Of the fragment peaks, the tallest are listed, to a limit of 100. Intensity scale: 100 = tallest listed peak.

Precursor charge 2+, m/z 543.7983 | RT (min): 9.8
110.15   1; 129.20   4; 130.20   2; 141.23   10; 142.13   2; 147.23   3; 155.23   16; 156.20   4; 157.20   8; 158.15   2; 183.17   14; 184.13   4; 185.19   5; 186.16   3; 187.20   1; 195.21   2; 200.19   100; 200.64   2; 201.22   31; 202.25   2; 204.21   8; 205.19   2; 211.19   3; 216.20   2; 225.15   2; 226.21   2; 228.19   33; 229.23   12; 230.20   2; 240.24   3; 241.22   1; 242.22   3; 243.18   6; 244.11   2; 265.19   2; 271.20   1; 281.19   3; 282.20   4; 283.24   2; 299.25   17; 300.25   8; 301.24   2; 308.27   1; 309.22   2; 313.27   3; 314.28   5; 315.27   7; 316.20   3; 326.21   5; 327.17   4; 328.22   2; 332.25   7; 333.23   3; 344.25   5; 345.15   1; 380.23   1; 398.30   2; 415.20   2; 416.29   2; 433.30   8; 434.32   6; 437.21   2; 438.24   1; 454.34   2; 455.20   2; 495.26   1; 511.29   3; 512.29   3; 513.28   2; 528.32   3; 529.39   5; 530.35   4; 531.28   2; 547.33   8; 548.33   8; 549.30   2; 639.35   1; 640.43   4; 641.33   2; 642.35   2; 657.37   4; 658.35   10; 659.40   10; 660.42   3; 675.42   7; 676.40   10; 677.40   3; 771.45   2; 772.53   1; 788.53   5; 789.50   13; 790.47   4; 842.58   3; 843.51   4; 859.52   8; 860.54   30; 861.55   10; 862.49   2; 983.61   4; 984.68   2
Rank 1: NIAIQNTQGK
Confidence in the match: confident
Not ruled out: none in contention
Chemical formula: C45H79N15O16; Monoisotopic mass: 1085.5829 Da; Intensity explained: 43%; Bonds covered: 8 of 9; Taxon: Apis mellifera
Assignments:
  129.20 y1-H2O
  147.23 y1
  200.19 a2
  204.21 y2
  211.19 b2-NH3
  228.19 b2
  281.19 b3-H2O
  282.20 b3-NH3
  299.25 b3
  314.28 y3-H2O
  315.27 y3-NH3
  332.25 y3
  416.29 y4-NH3
  433.30 y4
  529.39 y5-H2O
  547.33 y5
  657.37 y6-H2O
  658.35 y6-NH3
  675.42 y6
  788.53 y7
  842.58 y8-NH3
  859.52 y8

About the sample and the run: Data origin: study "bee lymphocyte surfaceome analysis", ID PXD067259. The sample derives from Apis mellifera. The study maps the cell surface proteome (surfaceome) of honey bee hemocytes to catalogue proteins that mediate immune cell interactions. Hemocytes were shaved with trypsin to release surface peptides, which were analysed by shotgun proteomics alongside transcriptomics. Sample details: material: hemocytes; extract: cell-surface tryptic shaving peptides. Enzyme used for proteolysis: trypsin. These are HCD spectra acquired on Orbitrap Exploris 240. The fragment scans are low resolution (about ±0.5 m/z).